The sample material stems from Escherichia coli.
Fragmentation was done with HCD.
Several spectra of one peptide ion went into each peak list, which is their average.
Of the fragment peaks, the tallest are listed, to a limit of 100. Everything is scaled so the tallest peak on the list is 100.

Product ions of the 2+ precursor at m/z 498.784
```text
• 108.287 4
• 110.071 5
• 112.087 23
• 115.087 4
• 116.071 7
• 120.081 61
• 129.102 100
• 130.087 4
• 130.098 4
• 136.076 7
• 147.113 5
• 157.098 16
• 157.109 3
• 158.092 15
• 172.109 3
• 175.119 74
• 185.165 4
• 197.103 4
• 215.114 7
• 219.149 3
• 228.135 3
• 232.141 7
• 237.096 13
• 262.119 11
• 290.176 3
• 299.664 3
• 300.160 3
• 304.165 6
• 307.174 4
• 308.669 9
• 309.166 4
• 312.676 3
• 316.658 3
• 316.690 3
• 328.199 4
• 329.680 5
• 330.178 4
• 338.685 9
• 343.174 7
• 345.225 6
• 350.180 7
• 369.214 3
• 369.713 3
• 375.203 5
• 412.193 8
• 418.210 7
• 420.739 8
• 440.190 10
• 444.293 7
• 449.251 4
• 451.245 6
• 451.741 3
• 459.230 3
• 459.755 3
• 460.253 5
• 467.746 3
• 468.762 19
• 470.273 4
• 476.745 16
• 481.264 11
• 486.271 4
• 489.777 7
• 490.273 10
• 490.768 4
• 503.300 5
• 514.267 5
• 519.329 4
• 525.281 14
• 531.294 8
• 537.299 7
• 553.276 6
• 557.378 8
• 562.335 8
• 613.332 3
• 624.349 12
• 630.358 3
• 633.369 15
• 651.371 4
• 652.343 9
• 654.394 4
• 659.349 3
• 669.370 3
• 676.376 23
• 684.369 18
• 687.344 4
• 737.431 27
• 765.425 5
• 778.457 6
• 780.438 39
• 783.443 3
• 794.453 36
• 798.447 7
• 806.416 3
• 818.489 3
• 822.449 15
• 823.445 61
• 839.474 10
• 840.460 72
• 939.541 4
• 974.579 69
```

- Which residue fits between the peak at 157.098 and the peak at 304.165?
  The spacing comes out at 147.067. That corresponds to phenylalanine (F), residue mass 147.068.

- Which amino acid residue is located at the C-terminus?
  Arginine, i.e. R.

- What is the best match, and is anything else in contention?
  GVFNLVLGR + a sodium ion in place of a proton (+21.982 Da) (site open)
P(correct): 99%

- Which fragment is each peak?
  197.103: y1, 840.460: y7, 420.739: y7++, 939.541: y8, 470.273: y8++, 157.098: b2, 304.165: b3, 418.210: b4, 531.294: b5, 630.358: b6, 237.096: y2-NH3, 350.180: y3-NH3, 449.251: y4-NH3, 562.335: y5-NH3, 676.376: y6-NH3, 338.685: y6-NH3++, 823.445: y7-NH3, 514.267: b5-NH3, 613.332: b6-NH3, 783.443: b8-NH3, 129.102: a2, 503.300: a5, 489.777: p-H2O++, 490.273: p-NH3++, 375.203: internal-FNL, 112.087: Imm-R-NH3, 120.081: Imm-F, 490.768: p-NH3++ 13C